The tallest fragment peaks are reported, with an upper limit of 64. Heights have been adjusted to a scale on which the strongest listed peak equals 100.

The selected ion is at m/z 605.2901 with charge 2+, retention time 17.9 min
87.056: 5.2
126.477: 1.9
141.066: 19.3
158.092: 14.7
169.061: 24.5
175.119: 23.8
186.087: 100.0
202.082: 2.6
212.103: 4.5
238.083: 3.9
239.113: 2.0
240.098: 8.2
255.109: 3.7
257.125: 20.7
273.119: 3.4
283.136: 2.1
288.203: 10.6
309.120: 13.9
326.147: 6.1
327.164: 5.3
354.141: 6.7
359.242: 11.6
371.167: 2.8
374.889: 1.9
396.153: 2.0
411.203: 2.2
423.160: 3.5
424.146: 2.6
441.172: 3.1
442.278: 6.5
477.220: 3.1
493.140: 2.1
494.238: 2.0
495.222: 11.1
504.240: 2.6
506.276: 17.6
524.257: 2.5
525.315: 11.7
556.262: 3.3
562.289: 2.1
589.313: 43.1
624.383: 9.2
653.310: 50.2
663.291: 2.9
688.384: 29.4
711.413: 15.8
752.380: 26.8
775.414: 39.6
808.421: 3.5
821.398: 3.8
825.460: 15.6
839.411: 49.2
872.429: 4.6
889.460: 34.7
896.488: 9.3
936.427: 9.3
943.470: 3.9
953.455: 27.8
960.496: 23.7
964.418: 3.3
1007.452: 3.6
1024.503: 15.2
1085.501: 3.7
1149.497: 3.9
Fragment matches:
175.12	y_1
288.20	y_2
359.24	y_3
506.28	y_4
653.31	y_5
752.38	y_6
839.41	y_7
953.46	y_8
186.09	b_2
257.13	b_3
371.17	b_4
442.28	y_4-CH4SO
589.31	y_5-CH4SO
688.38	y_6-CH4SO
775.41	y_7-CH4SO
821.40	y_7-H2O
411.20	y_7-H2O^2+
889.46	y_8-CH4SO
936.43	y_8-NH3
960.50	y_9-CH4SO
504.24	y_9-NH3^2+
169.06	b_2-NH3
239.11	b_3-H2O
240.10	b_3-NH3
354.14	b_4-NH3
441.17	b_5-NH3
158.09	a_2
202.08	int NS
255.11	int ANS-H2O
273.12	int ANS
87.06	immonium N
Peptide: ANANSVM(ox)M(ox)ALR - 0.99
Molecular formula: C47H84N16O17S2; Calculated mass: 1208.5642 Da; Mass error: +1.2 ppm; Matched intensity: 75%; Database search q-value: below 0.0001; From protein: Uncharacterized protein (SMACR_01567, A0A8S9A1I9); Precursor neutral mass: 1208.566 Da

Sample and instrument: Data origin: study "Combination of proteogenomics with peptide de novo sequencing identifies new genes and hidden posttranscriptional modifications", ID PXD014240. The sample under study is from Sordaria macrospora. Sample conditions: strain: R19027 (wild type); genotype: wild type; genome: PRJNA391581; material: mycelium; time: 7 days; medium: BMM liquid medium; method: trypsin digestion, pH 8. Enzyme used for proteolysis: trypsin.